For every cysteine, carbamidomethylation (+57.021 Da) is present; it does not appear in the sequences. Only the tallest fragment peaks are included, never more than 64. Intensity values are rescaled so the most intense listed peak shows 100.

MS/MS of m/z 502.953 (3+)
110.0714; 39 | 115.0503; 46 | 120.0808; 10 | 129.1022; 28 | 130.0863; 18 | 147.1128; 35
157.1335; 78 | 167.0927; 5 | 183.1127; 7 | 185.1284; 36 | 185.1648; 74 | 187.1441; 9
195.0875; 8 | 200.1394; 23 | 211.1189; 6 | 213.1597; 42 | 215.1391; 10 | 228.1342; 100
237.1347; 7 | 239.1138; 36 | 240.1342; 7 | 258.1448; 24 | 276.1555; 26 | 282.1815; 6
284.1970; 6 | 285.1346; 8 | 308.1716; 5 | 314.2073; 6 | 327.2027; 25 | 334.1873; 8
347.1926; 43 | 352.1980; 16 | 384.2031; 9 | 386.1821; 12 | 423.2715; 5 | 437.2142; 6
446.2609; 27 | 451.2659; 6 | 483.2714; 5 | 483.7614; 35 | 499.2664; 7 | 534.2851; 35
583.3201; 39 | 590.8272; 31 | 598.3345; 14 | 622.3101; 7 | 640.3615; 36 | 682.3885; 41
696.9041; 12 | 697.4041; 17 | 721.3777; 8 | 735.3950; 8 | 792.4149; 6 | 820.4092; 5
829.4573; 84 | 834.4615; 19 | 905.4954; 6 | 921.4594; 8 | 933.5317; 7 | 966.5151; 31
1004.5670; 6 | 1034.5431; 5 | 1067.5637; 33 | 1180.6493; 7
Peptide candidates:
  (carb)-ALVITHFVHVAEK (very high, 99%)
Modifications: carbamylation on the N-terminus
Elemental formula: C70H111N19O18
Intensity explained: 81%
Bond coverage: 12 of 12
Neutral mass: 1505.837 Da
Peak assignments: H immonium at 110.07, b1 at 115.05, F immonium at 120.08, y1-H2O at 129.10, y1-NH3 at 130.09, y1 at 147.11, internal-LV-CO at 185.16, internal-IT-CO at 187.14, a2 at 200.14, internal-TH-CO at 211.12, internal-LV at 213.16, internal-IT at 215.14, b2 at 228.13, internal-VH at 237.13, internal-TH at 239.11, y2-H2O at 258.14, y2 at 276.16, internal-HF at 285.13, internal-HVA at 308.17, internal-VIT at 314.21, b3 at 327.20, internal-ITH-H2O at 334.19, y3 at 347.19, internal-ITH at 352.20, internal-HFV at 384.20, internal-THF at 386.18, internal-HVAE at 437.21, y4 at 446.26, internal-VITH at 451.27, internal-FVHV at 483.27, y8++ at 483.76, internal-ITHF at 499.27, y9++ at 534.29, y5 at 583.32, y10++ at 590.83, y11++ at 640.36, y6 at 682.39, y12++ at 696.90, y12++ M+1 at 697.40, y7 at 829.46, y8 at 966.52, y9 at 1067.56, y10 at 1180.65

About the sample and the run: Derived from Homo sapiens. Sample conditions: clinical group: histologically normal; time: adult; material: CD4+ T cells; extract: basic reversed-phase peptide fractionation; method: basic reversed-phase fractionation, LTQ Orbitrap Velos; fraction: 02. Proteins were cut into peptides with trypsin. Fragmentation technique: HCD.